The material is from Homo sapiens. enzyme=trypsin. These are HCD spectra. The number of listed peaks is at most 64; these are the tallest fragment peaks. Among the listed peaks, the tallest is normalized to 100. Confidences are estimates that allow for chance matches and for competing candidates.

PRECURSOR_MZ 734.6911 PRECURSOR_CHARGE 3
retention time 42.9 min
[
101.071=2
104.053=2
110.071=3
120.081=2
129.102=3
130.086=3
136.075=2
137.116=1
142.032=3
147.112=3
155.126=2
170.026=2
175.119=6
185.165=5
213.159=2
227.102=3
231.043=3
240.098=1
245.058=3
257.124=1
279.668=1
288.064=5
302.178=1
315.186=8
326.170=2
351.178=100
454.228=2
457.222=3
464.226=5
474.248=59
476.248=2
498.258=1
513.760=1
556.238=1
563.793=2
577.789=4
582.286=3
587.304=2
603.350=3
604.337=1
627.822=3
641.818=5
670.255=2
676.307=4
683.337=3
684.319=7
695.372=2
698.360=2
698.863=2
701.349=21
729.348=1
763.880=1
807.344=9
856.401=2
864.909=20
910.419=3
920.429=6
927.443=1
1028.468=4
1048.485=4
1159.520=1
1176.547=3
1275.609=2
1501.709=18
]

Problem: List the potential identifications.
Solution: RRAMADPEVQQIMSDPAMR
Estimated confidence: 0.99
Also possible: -

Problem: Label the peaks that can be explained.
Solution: 101.071 is imm Q, 104.053 is imm M, 175.119 is y1, 227.102 is PE internal, 257.124 is QQ internal, 326.170 is PEV internal, 351.178 is b6(2+), 454.228 is PEVQ internal, 457.222 is y4-NH3, 464.226 is b8(2+), 474.248 is y4, 498.258 is b4-NH3, 513.760 is b9(2+), 577.789 is b10(2+), 582.286 is PEVQQ internal, 641.818 is b11(2+), 676.307 is y6, 683.337 is b6-H2O, 684.319 is b6-NH3, 695.372 is PEVQQI internal, 698.360 is b12(2+), 698.863 is b12(2+) M+1, 701.349 is b6, 763.880 is b13(2+), 807.344 is y7, 856.401 is b15-NH3(2+), 864.909 is b15(2+), 910.419 is b8-NH3, 920.429 is y8, 927.443 is b8, 1048.485 is y9, 1159.520 is y10-NH3, 1176.547 is y10, 1275.609 is y11, 1501.709 is y13

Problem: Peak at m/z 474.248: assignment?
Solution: The peak at m/z 474.248 is the ion y4, which here means the last 4 residues (PAMR), charge 1+.